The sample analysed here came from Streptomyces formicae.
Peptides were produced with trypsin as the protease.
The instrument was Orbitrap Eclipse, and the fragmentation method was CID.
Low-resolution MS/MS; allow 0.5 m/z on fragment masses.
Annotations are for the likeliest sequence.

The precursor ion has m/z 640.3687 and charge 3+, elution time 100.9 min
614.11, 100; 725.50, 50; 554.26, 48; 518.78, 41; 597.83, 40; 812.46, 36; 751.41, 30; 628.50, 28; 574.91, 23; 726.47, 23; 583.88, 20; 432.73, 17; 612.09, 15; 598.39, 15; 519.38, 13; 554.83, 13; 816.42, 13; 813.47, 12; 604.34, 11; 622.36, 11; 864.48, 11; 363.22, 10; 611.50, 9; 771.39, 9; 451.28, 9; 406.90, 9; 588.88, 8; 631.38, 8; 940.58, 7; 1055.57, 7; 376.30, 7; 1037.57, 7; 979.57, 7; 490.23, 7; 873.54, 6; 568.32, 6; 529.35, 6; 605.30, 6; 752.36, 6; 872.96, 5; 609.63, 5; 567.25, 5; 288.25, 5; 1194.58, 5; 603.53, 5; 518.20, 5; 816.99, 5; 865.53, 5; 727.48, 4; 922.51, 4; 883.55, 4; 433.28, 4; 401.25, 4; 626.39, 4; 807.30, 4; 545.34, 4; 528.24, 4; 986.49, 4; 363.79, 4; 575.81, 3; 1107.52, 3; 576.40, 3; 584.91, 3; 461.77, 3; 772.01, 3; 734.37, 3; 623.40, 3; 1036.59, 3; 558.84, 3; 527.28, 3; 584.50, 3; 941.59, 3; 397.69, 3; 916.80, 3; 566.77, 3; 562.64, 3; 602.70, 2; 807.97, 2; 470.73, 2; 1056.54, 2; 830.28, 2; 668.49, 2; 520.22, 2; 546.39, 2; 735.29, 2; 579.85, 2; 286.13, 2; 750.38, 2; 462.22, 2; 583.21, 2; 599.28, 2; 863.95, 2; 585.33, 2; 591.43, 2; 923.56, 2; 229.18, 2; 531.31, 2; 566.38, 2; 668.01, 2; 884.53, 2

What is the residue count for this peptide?
It has 15 residues.

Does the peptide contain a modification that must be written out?
Yes. Modification(s): a TMTpro tag on the N-terminus.

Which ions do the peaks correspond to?
288.25 is y2, 363.22 is y6 2+, 401.25 is y3, 406.90 is y7 2+, 432.73 is b5 2+, 470.73 is y9 2+, 518.78 is b7 2+, 528.24 is y10 2+, 529.35 is y4, 554.26 is b8 2+, 597.83 is b9 2+, 604.34 is b3, 605.30 is b3 M+1, 628.50 is y5, 725.50 is y6, 726.47 is y6 M+1, 751.41 is b4 or y14 2+, 812.46 is y7, 813.47 is y7 M+1, 816.42 is b13 2+, 864.48 is b5, 883.55 is y8, 884.53 is y8 M+1, 940.58 is y9, 941.59 is y9 M+1, 979.57 is b6, 1036.59 is b7, 1055.57 is y10, 1056.54 is y10 M+1, 1107.52 is b8, 1194.58 is b9

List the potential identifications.
1) (+304.21)-LDAFLDGASPVQILR (confidence 99%)

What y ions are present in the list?
y2, y3, y4, y5, y6, y7, y8, y9 and y10.

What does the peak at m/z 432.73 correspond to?
m/z 432.73 is assigned as b5 2+, that is, the first 5 residues (LDAFL), charge 2+.

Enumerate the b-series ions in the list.
b3, b5, b6, b7, b8, b9 and b13.

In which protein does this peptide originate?
D-lactate dehydrogenase (cytochrome) (KY5_0520, A0A291Q206), residues 258 to 272.